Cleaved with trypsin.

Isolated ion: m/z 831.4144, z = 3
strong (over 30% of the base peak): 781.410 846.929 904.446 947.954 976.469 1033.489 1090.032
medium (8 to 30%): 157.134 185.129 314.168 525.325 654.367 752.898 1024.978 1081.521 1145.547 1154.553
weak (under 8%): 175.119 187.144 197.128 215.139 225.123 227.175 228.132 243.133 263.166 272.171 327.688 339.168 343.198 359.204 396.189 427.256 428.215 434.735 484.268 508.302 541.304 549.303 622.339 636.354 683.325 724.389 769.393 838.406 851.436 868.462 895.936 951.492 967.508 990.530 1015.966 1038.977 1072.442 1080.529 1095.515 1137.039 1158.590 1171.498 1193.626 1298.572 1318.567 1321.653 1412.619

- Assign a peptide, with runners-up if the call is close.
  ALELNGSDMGGGFYLVVDEPRPR
Certainty: very strong, 99%
Other candidates: none found

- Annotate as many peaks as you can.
  175.12 [y1] | 272.17 [y2] | 525.33 [y4] | 263.17 [y4 2+] | 654.37 [y5] | 327.69 [y5 2+] | 769.39 [y6] | 868.46 [y7] | 434.74 [y7 2+] | 484.27 [y8 2+] | 622.34 [y10 2+] | 724.39 [y12 2+] | 752.90 [y13 2+] | 781.41 [y14 2+] | 846.93 [y15 2+] | 904.45 [y16 2+] | 947.95 [y17 2+] | 976.47 [y18 2+] | 1033.49 [y19 2+] | 1090.03 [y20 2+] | 1154.55 [y21 2+] | 185.13 [b2] | 314.17 [b3] | 427.26 [b4] | 541.30 [b5] | 1412.62 [b14] | 508.30 [y4-NH3] | 636.35 [y5-H2O] | 851.44 [y7-NH3] | 895.94 [y16-NH3 2+] | 1024.98 [y19-NH3 2+] | 1081.52 [y20-NH3 2+] | 1145.55 [y21-H2O 2+] | 157.13 [a2] | 215.14 [internal LE-CO] | 225.12 [internal LE-H2O] | 228.13 [internal LN] | 243.13 [internal LE]

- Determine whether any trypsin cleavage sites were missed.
  None present.

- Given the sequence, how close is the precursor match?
  Theory gives m/z 831.4128; the error is then +1.9 ppm.

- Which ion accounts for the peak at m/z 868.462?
  m/z 868.462, ion y7, the last 7 residues (VDEPRPR), charge 1+.